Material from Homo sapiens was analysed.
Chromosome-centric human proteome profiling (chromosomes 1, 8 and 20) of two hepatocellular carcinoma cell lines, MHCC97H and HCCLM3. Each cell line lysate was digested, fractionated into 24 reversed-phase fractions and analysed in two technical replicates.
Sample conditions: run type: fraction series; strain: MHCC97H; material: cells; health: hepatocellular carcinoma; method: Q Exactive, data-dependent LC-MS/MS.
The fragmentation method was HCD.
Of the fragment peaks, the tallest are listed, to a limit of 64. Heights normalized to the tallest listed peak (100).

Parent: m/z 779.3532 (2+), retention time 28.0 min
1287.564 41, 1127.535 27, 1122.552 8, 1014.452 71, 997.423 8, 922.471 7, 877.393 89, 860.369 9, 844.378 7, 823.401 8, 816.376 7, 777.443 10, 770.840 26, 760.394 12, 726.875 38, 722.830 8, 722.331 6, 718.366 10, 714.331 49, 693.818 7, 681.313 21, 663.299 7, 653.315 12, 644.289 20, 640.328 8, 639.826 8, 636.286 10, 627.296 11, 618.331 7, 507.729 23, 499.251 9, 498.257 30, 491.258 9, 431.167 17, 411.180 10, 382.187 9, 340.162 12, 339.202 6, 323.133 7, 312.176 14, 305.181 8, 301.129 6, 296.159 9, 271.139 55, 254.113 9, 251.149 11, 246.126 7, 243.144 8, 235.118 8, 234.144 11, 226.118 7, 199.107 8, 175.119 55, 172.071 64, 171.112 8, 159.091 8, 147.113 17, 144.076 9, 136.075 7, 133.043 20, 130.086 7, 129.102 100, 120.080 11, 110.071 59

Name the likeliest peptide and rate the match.
NGVC[Carbamidomethyl]LHYSEWHR
Probability correct: 99%
Competing matches: none in contention

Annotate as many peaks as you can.
- 175.119: y1
- 312.176: y2
- 498.257: y3
- 627.296: y4
- 714.331: y5
- 877.393: y6
- 1014.452: y7
- 507.729: y7^2
- 1127.535: y8
- 1287.564: y9
- 644.289: y9^2
- 693.818: y10^2
- 722.331: y11^2
- 172.071: b2
- 271.139: b3
- 431.167: b4
- 681.313: b6
- 844.378: b7
- 860.369: y6-NH3
- 997.423: y7-NH3
- 254.113: b3-NH3
- 663.299: b6-H2O
- 144.076: a2
- 243.144: a3
- 653.315: a6
- 816.376: a7
- 770.840: precursor-NH3^2
- 251.149: int LH
- 301.129: int HY
- 411.180: int C[Carbamidomethyl]LH
- 110.071: immonium H
- 133.043: immonium C(cam)
- 136.075: immonium Y
- 159.091: immonium W
- 722.830: y11^2+i

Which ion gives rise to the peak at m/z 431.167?
At m/z 431.167 the ion is b4, which denotes the first 4 residues (NGVC), charge 1+.

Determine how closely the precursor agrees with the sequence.
From the calculated m/z, 779.3544, an error of -1.6 ppm follows.